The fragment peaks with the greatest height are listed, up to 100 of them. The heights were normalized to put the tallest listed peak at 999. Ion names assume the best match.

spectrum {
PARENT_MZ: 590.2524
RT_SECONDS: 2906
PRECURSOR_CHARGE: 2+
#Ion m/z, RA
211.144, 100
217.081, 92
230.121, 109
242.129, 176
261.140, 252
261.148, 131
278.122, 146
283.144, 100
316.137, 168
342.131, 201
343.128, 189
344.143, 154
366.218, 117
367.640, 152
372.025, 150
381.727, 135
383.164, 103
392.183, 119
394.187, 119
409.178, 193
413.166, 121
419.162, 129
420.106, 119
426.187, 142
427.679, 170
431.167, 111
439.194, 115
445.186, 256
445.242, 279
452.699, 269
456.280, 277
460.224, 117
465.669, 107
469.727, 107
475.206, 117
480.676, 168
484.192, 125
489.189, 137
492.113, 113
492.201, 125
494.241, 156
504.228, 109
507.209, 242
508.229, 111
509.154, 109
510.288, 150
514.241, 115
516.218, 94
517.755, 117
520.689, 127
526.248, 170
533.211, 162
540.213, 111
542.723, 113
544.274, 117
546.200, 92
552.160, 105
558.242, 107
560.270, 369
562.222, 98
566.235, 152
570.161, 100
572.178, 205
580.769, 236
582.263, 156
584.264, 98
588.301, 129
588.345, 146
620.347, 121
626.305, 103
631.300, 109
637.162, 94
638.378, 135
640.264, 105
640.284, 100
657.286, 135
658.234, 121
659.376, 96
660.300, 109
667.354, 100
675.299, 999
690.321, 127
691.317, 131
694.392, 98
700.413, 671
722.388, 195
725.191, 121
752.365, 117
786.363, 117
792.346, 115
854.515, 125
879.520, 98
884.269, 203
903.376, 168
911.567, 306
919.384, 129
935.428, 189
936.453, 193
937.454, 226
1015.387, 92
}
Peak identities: nothing assigned
Best candidate: unassigned
Neutral mass: 1178.490 Da

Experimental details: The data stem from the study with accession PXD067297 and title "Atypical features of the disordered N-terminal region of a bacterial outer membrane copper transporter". Material from Caulobacter vibrioides NA1000 was analysed. Conditions of this sample: strain: NA1000; medium: PYE. Protease: trypsin. Instrument for these spectra: timsTOF Pro.